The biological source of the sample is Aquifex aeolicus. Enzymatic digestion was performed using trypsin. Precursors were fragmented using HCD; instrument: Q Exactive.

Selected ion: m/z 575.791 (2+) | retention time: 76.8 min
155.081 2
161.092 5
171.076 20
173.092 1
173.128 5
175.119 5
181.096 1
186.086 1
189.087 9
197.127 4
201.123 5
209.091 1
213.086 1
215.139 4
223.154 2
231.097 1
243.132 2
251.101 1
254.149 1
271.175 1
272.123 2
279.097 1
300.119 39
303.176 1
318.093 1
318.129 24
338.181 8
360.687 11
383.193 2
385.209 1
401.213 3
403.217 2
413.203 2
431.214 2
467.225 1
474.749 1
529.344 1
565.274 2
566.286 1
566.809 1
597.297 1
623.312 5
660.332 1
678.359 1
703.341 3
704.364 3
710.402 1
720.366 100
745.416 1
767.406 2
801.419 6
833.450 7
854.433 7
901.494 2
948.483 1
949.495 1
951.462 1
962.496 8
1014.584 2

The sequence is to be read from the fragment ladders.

The precursor m/z of 575.791 at charge 2+ translates to a neutral mass of 1149.567 Da.

With water plus a proton (19.018) as the starting point, the y ladder from the C-terminus reads:
y1 175.119: +156.101 = R
y2 338.181: +163.062 = Y
y3 467.225: +129.044 = E
y(n) 623.312: +156.087 = a gap that fits R, or G + V (order open)
y(n) 720.366: +97.054 = P
y(n) 833.450: +113.084 = L/I
y(n) 962.496: +129.046 = E
From the final y ion to the whole peptide (MH+): 188.08 = a gap that fits G + M, or S + T (order open)

The b series goes from the N-terminus, and its starting value is a proton (1.007):
b2 189.087: +188.080 = a gap that fits G + M, or S + T (order open)
b3 318.129: +129.042 = E
b4 431.214: +113.085 = L/I

Together the steps give [188.080 Da]ELP[156.087 Da]EYR, with each open stretch written as its mass. L stands for leucine or isoleucine, which have the same mass.

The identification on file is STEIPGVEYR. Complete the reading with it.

188.080 Da is ST, whose residues add up to 188.080.
156.087 Da is GV, whose residues add up to 156.090.
The whole peptide comes to 1149.567 Da, against 1149.567 measured.

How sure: near certain, 99%
Interpreted peaks: y1 175.119, y2 338.181, y3 467.225, y5 623.312, y6 720.366, y6++ 360.687, y7 833.450, y8 962.496, b2 189.087, b3 318.129, b4 431.214, y6-NH3 703.341, b2-H2O 171.076, b3-H2O 300.119, b4-H2O 413.203, a2 161.092, a4 403.217, PG internal 155.081, TE-H2O internal 213.086, EI-CO internal 215.139, TE internal 231.097, EI internal 243.132, PGV internal 254.149, PGVE internal 383.193